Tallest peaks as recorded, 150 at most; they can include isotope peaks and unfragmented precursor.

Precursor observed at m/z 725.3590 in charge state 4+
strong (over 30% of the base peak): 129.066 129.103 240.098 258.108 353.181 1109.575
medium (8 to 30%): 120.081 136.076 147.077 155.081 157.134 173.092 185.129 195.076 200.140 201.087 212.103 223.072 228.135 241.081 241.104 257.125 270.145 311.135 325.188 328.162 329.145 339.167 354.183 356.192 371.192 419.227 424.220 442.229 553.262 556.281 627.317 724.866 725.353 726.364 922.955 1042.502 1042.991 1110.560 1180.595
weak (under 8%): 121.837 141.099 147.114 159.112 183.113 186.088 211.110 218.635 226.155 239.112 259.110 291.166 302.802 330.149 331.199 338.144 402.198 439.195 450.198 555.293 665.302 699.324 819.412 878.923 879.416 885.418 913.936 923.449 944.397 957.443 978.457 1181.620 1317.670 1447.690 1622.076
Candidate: EQLAEQVQQAQQAEHAPKQEAHQGSK, 0.99
Chemical formula: C120H192N40O44
Theoretical neutral mass: 2897.4016 Da
Precursor error: +1.8 ppm
Intensity explained: 64%
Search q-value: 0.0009
Observed mass: 2897.407 Da
Specificity: one end was not made by the enzyme
Stretches of unproven order: E1-Q2, E5-Q6, V7-Q9, A10-E14, P17-E20, G24-S25
Assigned peaks: 147.114 (y1 +K), 291.166 (y3 +GS), 419.227 (y4 +Q), 556.281 (y5 +H), 627.317 (y6 +A), 1109.575 (y10), 555.293 (y10^2+), 1180.595 (y11 +A), 1317.670 (y12 +H), 922.955 (y17^2+), 258.108 (b2 +EQ), 371.192 (b3 +L), 442.229 (b4 +A), 699.324 (b6 +EQ), 129.103 (y1-18), 402.198 (y4-17), 878.923 (y16-17^2+), 913.936 (y17-18^2+), 978.457 (y18-17^2+), 1042.502 (y19-17^2+), 240.098 (b2-18), 241.081 (b2-17), 353.181 (b3-18), 424.220 (b4-18), 553.262 (b5-18), 725.353 (precursor^4+), 157.134 (internal LA-28), 173.092 (internal AE-28), 185.129 (internal LA), 186.088 (internal QG), 200.140 (internal QV-28), 201.087 (internal AE), 226.155 (internal PK), 228.135 (internal QV), 257.125 (internal QQ), 311.135 (internal AEQ-18), 328.162 (internal QQA), 329.145 (internal AEQ), 338.144 (internal AEH), 356.192 (internal QVQ), 259.110 (b2 isotope), 330.149 (internal AEQ isotope), 354.183 (b3-18 isotope)

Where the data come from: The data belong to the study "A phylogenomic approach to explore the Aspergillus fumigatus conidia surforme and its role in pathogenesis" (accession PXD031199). Experimental condition: material: conidial surface peptides (trypsin shaving); medium: potato dextrose agar. Protein cleavage by trypsin. The spectra were recorded on Q Exactive HF.